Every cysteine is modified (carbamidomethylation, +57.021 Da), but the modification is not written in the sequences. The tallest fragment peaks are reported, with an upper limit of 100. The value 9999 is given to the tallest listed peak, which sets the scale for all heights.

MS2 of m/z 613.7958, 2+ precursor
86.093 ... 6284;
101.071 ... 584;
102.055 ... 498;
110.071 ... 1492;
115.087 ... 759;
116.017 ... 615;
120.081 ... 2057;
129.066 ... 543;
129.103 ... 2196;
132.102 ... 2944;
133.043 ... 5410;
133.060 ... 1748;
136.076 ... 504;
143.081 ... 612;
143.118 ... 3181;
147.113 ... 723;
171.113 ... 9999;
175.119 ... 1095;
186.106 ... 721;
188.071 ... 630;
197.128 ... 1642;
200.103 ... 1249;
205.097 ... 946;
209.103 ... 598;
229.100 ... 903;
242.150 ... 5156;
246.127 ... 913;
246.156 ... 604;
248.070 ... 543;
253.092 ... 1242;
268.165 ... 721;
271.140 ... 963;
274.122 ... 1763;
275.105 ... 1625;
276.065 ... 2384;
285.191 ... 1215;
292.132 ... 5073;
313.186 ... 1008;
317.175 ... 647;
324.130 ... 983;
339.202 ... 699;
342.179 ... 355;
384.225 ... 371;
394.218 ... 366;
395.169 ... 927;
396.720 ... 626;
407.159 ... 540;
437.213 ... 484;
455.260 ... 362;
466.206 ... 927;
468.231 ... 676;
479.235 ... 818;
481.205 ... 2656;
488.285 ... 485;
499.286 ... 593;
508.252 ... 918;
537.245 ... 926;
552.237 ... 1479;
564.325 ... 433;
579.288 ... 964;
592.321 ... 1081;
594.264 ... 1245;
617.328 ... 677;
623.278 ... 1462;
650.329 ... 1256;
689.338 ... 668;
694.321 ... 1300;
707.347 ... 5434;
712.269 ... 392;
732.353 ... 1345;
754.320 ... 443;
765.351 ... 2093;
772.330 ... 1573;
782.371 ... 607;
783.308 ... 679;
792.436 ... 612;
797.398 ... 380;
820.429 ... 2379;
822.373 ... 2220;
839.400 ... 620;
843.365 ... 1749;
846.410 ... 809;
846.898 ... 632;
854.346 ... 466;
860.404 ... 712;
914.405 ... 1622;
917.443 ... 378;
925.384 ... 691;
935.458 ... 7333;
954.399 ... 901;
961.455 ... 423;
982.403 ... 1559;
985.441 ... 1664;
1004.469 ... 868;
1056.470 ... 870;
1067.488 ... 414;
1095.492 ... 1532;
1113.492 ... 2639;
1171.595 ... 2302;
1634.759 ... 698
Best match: LGAAAAHDIDCL
Confidence in the match: 99%
Close rivals: none close
Modifications: only the fixed ones
Elemental formula: C51H83N15O18S
Theoretical neutral mass: 1225.5761 Da
Error: +0.8 ppm
Share of listed intensity explained: 59%
Cleavages seen: 11 of 11
Species: Sordaria macrospora
Peptide ends: one end was not made by the enzyme
Assignments: 101.071 = internal-GA-28; 110.071 = imm(H); 115.087 = internal-AA-28; 129.066 = internal-GA; 132.102 = y1; 133.043 = imm(C(cam)); 143.081 = internal-AA; 143.118 = a2; 171.113 = b2; 200.103 = internal-GAA; 209.103 = internal-AH; 242.150 = b3; 248.070 = internal-DC-28; 253.092 = internal-HD; 271.140 = internal-GAAA; 274.122 = y2-18; 276.065 = internal-DC; 285.191 = a4; 292.132 = y2; 313.186 = b4; 324.130 = internal-AHD; 384.225 = b5; 395.169 = internal-AAHD; 407.159 = y3; 437.213 = internal-AHDI; 455.260 = b6; 468.231 = b10^2; 481.205 = internal-HDID; 564.325 = a7; 592.321 = b7; 689.338 = b8-18; 707.347 = b8; 754.320 = y6-18; 772.330 = y6; 792.436 = a9; 820.429 = b9; 843.365 = y7; 914.405 = y8; 917.443 = b10-18; 935.458 = b10; 985.441 = y9; 1056.470 = y10; 1067.488 = a11; 1095.492 = b11; 1113.492 = y11

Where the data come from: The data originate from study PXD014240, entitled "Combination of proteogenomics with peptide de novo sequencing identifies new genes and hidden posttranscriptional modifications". Source species: Sordaria macrospora. Protein cleavage by trypsin.